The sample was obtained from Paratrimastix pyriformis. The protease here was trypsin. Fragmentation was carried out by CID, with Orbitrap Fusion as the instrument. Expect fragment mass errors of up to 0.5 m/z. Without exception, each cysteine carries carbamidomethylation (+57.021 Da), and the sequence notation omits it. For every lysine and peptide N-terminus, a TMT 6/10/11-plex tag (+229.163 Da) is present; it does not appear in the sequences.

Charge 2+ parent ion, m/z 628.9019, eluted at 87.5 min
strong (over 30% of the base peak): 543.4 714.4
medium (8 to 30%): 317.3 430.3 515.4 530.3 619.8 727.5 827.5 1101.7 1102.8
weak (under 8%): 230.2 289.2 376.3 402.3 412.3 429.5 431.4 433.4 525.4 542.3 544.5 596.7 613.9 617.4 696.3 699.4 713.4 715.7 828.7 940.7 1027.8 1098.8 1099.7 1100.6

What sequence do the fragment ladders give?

Precursor: m/z 628.9019; charge: 2+; neutral mass: 1255.789 Da.

y-ion series, C-terminus onward, starting at 19.018 (water plus a proton):
y1 376.3: +357.3 = K(+229.16)
y2 433.4: +57.1 = G
y3 530.3: +96.9 = P
y4 617.4: +87.1 = S
y5 714.4: +97.0 = P
y6 827.5: +113.1 = L/I
y7 940.7: +113.2 = L/I
Gap between the last y ion and the whole peptide (MH+): 316.1 = S with the terminal +229.16

b series read N-terminus first; origin at a proton (1.007):
b1 317.3: +316.3 = S with the terminal +229.16
b2 430.3: +113.0 = L/I
b3 543.4: +113.1 = L/I
b5 727.5: +184.1 = a gap that fits A + L/I, or P + S (order open)
Delta (MH+ - H2O - last b): 511.3 = a gap of unknown composition

The spectrum matches SLLPSPGK, whose calculated mass is 1255.791 Da. The mass differences alone cannot distinguish L from I.

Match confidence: 99%
Assigned peaks: 289.2 -> a1, 317.3 -> b1, 376.3 -> y1, 402.3 -> a2, 412.3 -> b2-H2O, 430.3 -> b2, 431.4 -> b2 13C, 433.4 -> y2, 515.4 -> a3, 525.4 -> b3-H2O, 530.3 -> y3, 543.4 -> b3, 544.5 -> b3 13C, 617.4 -> y4, 619.8 -> precursor-H2O(2+), 714.4 -> y5, 727.5 -> b5, 827.5 -> y6, 828.7 -> y6 13C, 940.7 -> y7